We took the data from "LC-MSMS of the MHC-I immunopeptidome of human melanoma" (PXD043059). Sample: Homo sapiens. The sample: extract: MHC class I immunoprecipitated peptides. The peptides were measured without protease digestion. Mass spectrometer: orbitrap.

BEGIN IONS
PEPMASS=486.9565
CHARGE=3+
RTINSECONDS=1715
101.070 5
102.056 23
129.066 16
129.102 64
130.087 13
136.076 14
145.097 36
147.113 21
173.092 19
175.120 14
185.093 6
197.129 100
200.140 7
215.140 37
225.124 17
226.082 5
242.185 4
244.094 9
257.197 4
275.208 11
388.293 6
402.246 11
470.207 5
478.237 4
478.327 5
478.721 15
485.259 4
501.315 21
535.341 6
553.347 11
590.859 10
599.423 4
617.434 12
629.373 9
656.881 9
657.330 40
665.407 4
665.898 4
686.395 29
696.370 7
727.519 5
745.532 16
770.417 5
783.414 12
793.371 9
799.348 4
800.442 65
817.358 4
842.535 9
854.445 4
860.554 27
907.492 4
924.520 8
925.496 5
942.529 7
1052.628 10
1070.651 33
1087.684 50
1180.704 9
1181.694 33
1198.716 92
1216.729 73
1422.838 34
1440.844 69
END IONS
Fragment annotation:
- 1198.716: y10-H2O
- 1216.729: y10
- 129.102: y1-H2O
- 1087.684: y9
- 215.140: a2
- 1070.651: y9-NH3
- 860.554: y7
- 102.056: a1
- 147.113: y1
- 225.124: b2-H2O
- 745.532: y6
- 130.087: y1-NH3
- 617.434: y5
- 275.208: y2
- 656.881: b11^2
- 535.341: y9-H2O^2
- 388.293: y3
- 727.519: y6-H2O
- 665.407: y11^2
- 257.197: y2-H2O
- 599.423: y5-H2O
Peptide: EIENLDKTKIKK [0.99]
Elemental formula: C64H115N17O21
Calculated mass: 1457.8453 Da
Precursor error: +1.6 ppm
Share of listed intensity explained: 43%
Protein: ASNSD1 upstream open reading frame protein (ASDURF, L0R819)
Residues: 85-96
Neutral mass: 1457.848 Da
Residues whose order the peaks leave open: N4-L5, T8-K9
Looks chimeric with: TANGQVNLR, charge 2, m/z 486.76; its peaks: b2 173.092, y1 175.120, y3 402.246, y4 501.315, y5 629.373, y6 686.395, y7 800.442